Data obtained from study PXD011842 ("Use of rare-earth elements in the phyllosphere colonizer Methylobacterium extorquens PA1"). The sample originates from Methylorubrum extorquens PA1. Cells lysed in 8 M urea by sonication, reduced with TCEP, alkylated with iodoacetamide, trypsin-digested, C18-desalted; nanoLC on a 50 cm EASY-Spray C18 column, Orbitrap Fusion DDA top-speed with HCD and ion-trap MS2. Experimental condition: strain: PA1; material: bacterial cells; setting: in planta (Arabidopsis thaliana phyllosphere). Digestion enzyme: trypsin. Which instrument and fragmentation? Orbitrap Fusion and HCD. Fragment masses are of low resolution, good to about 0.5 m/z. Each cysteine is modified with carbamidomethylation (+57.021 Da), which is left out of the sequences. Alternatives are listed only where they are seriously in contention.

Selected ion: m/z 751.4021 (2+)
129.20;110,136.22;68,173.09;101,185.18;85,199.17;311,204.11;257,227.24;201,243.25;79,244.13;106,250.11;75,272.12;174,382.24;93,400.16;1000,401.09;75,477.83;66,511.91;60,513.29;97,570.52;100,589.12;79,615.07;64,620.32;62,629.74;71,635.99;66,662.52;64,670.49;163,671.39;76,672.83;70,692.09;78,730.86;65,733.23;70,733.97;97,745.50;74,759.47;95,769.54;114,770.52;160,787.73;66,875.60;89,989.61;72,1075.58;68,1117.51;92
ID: LLATDNDM(+15.99)VIPVGK (fairly confident, 90%)
Calculated monoisotopic mass: 1500.7858 Da; Intensity explained: 47%; Cleavages seen: 5 of 13; Source protein: Cytochrome c oxidase subunit 2 (Mchl_3587, B7KVJ9); Species: Methylorubrum extorquens; Residues the ladder does not order: A3-D7, M8-V9, P11-V12, G13-K14
Labelled peaks: 129.20 y1-H2O+, 199.17 a2+, 204.11 y2+, 227.24 b2+, 382.24 y4-H2O+, 400.16 y4+, 401.09 y4+ isotope, 513.29 y5+, 759.47 y7+, 989.61 b9+